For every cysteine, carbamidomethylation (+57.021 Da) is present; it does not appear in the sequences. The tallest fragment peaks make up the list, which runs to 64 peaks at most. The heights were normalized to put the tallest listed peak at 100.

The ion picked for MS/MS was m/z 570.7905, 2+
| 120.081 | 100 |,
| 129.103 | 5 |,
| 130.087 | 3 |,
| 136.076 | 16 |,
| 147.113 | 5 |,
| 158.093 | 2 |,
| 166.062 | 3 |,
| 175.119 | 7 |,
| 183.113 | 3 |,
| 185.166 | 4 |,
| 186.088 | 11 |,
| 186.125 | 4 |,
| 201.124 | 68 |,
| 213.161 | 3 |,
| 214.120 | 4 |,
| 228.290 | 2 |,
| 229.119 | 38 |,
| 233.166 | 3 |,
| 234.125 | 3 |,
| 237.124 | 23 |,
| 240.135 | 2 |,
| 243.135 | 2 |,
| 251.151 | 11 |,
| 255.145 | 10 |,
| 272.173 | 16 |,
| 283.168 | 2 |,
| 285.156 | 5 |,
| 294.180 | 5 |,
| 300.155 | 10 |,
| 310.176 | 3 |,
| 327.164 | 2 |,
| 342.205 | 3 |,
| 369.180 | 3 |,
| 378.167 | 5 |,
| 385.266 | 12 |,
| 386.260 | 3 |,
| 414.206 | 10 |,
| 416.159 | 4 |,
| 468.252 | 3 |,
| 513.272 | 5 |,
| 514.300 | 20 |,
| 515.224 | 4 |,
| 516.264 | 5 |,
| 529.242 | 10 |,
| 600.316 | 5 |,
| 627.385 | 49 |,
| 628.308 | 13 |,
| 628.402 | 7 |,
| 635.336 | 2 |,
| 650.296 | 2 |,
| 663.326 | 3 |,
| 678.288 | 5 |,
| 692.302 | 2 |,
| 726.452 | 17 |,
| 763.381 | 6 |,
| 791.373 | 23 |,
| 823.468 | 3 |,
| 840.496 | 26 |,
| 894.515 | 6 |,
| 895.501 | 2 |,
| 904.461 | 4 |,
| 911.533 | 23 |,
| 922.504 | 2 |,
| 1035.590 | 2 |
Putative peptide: IHYDVYIFA
ID confidence: high
PTMs: none
Chemical formula: C57H77N11O14
Mass error: +1.1 ppm
Matched intensity: 34%
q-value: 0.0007
From protein: MBF2 (A0A8R2AN79)
Location: 106-114
Protein's organism: Bombyx mori
Precursor neutral mass: 1139.566 Da
Residues whose order the peaks leave open: I1-H2, Y3-D4, F8-A9
Peak labels: 120.08 is immonium F; 237.12 is y2+; 791.37 is b6+; 136.08 is immonium Y; 628.31 is b5+; 251.15 is b2+; 529.24 is b4+; 763.38 is a6+; 513.27 is y4+; 600.32 is a5+; 378.17 is YDV internal; 904.46 is b7+; 416.16 is HYD internal; 515.22 is HYDV internal
Probable co-eluting peptide: DLANVLEIPR (2+), giving 175.12 is y1+; 229.12 is b2+; 272.17 is y2+; 300.16 is b3+; 514.30 is y4+; 627.39 is y5+; 726.45 is y6+; 840.50 is y7+; 911.53 is y8+

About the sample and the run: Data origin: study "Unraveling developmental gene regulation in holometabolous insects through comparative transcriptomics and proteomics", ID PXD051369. The sample was obtained from Bombyx mori. Conditions of this sample: material: whole animal; time: pupa, day 3 post-pupation; stage: pupa. The protease used was trypsin. Fragment spectra were generated by HCD and measured on Orbitrap Exploris 480.